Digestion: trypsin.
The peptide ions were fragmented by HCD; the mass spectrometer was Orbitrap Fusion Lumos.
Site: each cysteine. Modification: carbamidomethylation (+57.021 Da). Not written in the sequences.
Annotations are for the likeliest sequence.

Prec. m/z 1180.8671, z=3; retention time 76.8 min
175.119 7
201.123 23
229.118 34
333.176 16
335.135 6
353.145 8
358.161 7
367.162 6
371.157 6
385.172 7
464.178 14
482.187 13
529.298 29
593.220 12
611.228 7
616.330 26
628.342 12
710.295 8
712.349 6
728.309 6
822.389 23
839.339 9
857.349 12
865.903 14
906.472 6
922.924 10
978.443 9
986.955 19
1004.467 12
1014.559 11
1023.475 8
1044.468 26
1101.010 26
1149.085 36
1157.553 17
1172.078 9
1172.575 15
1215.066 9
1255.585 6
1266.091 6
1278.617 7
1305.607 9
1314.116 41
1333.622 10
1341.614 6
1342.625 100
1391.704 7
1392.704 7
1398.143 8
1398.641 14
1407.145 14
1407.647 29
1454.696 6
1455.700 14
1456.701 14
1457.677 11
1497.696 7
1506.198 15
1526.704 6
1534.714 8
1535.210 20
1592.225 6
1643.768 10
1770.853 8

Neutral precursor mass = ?
3539.579 Da, which is the difference m/z − 1.00728 multiplied by 3.

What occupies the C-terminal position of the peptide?
K, lysine.

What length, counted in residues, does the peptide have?
32 residues.

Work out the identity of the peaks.
y_3 +GEK 333.176 | y_5 +PV 529.298 | y_6 +S 616.330 | y_9 +REI 1014.559 | y_14 1643.768 | y_14^2 822.389 | y_15^2 +S 865.903 | y_16^2 +N 922.924 | y_17^2 +Q 986.955 | y_18^2 +D 1044.468 | y_19^2 +L 1101.010 | y_20^2 +I 1157.553 | y_21^2 +D 1215.066 | y_23^2 +PT 1314.116 | y_24^2 +G 1342.625 | y_25^2 +E 1407.145 | y_26^2 +T 1457.677 | y_27^2 +P 1506.198 | y_28^2 +G 1534.714 | y_29^2 +D 1592.225 | b_2 +VE 229.118 | b_3 +E 358.161 | b_7 728.309 | b_8 +E 857.349 | y_17-NH3^2 978.443 | y_23-NH3^2 1305.607 | y_24-H2O^2 1333.622 | y_25-H2O^2 1398.143 | y_25-NH3^2 1398.641 | y_27-NH3^2 1497.696 | b_7-H2O 710.295 | b_8-H2O 839.339 | a_2 201.123 | internal DGPT 371.157 | internal GPTE 385.172 | y_25^2 M+1 1407.647 | y_28^2 M+1 1535.210

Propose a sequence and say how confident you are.
VEEDGPTEGPTDILDQNSPQCEDREISPVGEK, probability 99%